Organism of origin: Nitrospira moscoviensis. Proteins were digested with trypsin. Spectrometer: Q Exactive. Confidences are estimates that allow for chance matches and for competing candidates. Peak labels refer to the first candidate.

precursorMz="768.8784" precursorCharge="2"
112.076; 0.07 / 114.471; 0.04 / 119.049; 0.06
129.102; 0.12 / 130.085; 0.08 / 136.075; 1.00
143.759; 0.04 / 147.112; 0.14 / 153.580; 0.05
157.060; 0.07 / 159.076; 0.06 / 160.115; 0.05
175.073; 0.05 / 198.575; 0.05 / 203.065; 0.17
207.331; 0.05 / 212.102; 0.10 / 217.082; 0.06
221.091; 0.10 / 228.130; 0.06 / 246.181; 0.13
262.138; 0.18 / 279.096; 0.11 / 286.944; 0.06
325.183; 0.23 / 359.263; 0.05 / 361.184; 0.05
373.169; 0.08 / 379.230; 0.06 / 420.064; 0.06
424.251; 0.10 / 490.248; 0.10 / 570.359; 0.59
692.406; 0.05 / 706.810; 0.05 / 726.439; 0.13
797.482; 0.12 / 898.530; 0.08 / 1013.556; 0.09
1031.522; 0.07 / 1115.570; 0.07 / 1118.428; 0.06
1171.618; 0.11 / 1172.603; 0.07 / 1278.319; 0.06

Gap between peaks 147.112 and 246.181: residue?
The match is valine (V): gap 99.069, residue mass 99.068.

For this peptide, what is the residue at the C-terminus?
Lysine [K].

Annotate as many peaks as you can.
129.102 y1-H2O
130.085 y1-NH3
136.075 immonium Y
147.112 y1
159.076 int(GT)
175.073 a2
203.065 b2
212.102 int(PN)
217.082 int(TD)
221.091 int(YG)
246.181 y2
279.096 int(DY)
325.183 int(AK(+27.99)P)
359.263 y3
424.251 int(PNLV)
570.359 y5
726.439 y6
797.482 y7
898.530 y8
1013.556 y9
1171.618 y11

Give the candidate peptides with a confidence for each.
SDYGTDTAK(+27.99)PNLVK
Match probability: 90%
Other possibilities: -

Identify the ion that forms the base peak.
m/z: 136.075 | Ion: immonium Y | Description: the immonium ion of tyrosine

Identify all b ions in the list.
b2.

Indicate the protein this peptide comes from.
Uncharacterized protein (NITMOv2_1768, A0A0K2GB67), residues 232 to 245.